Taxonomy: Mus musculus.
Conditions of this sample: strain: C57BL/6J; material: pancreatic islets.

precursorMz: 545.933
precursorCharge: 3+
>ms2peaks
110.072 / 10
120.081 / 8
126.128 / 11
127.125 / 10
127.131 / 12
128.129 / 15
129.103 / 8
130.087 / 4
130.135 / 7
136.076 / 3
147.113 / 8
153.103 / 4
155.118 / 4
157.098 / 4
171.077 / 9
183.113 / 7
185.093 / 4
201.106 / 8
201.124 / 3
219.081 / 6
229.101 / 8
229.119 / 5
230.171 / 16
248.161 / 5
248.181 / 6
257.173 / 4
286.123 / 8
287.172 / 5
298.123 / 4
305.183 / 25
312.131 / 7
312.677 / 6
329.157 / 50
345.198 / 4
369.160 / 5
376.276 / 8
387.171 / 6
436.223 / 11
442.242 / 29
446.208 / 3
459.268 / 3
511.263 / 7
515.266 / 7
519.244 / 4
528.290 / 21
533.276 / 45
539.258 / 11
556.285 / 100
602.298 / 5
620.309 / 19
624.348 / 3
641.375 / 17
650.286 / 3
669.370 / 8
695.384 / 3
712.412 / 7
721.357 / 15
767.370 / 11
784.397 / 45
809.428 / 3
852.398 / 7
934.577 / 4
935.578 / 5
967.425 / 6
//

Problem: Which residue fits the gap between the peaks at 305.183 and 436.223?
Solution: That is a gap of 131.040, so it matches methionine (M) (residue mass 131.040).

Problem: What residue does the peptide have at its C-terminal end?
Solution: Lysine, symbol K.

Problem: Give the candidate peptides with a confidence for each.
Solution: RGDLNIN(deam)MTSPMGTK, probability 0.99

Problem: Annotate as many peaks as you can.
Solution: 129.10 y1-H2O | 130.09 y1-NH3 | 147.11 y1 | 157.10 SP-CO internal | 185.09 SP internal | 201.11 PM-CO internal | 201.12 DL-CO internal | 229.10 PM internal | 229.12 DL internal | 248.16 y2 | 286.12 PMG internal | 287.17 y3-H2O | 305.18 y3 | 312.13 b3-NH3 | 329.16 b3 | 387.17 PMGT internal | 436.22 y4 | 442.24 b4 | 515.27 y5-H2O | 528.29 a5 | 533.28 y5 | 539.26 b5-NH3 | 556.29 b5 | 602.30 y6-H2O | 620.31 y6 | 641.38 a6 | 669.37 b6 | 721.36 y7 | 767.37 b7-NH3 | 784.40 b7 | 852.40 y8 | 967.43 y9

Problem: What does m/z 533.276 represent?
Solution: The peak at m/z 533.276 is the ion y5, which here means the last 5 residues (PMGTK), charge 1+.

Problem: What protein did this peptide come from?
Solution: Neuroendocrine convertase 2 (Pcsk2, P21661), residues 517 to 531.